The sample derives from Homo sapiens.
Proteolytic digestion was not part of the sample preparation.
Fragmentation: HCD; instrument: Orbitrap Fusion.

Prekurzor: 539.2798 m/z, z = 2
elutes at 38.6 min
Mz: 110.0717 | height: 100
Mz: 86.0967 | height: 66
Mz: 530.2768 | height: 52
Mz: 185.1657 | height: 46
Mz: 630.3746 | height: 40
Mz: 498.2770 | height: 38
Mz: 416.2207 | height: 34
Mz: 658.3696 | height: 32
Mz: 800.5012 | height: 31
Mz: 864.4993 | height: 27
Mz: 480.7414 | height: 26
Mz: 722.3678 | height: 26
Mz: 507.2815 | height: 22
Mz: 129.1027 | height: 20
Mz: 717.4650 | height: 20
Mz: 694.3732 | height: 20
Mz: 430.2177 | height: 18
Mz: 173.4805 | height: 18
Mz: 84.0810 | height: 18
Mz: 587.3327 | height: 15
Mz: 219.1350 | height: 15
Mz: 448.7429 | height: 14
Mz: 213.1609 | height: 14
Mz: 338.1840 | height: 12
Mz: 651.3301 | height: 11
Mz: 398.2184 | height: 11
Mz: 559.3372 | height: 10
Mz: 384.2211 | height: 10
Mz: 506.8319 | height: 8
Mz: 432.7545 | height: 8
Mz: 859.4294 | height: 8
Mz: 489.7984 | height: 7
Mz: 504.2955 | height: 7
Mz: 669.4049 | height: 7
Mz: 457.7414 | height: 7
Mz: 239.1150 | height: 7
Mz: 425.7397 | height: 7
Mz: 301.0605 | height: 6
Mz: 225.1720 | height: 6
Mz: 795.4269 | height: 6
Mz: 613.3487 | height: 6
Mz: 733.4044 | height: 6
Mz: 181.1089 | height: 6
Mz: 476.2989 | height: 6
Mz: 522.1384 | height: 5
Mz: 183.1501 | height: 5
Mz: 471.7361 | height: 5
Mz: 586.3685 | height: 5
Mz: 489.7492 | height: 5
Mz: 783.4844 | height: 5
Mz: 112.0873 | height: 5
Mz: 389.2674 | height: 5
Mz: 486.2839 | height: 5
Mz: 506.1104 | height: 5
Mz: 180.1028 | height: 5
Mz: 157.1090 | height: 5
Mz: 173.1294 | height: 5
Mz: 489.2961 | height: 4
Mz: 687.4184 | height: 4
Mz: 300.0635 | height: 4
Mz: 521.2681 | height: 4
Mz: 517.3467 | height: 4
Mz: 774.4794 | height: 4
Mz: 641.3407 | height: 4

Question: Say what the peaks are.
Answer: y2 +TV = 219.1350, b4 = 504.2955, b5 +M(ox) = 651.3301, b6 +A = 722.3678, b7 +H = 859.4294, b7^2 = 430.2177, b8^2 +T = 480.7414, y3-H2O = 338.1840, b4-H2O = 486.2839, b5-CH4SO = 587.3327, b6-CH4SO = 658.3696, b7-CH4SO = 795.4269, b8-H2O^2 = 471.7361, a3 = 389.2674, a4 = 476.2989, a6 = 694.3732, prec-CH4SO^2 = 507.2815, prec-H2O^2 = 530.2768, imm L/I = 86.0967, imm H = 110.0717, imm R-NH3 = 112.0873

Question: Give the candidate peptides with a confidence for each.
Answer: RLFSM(ox)AHTV [99%]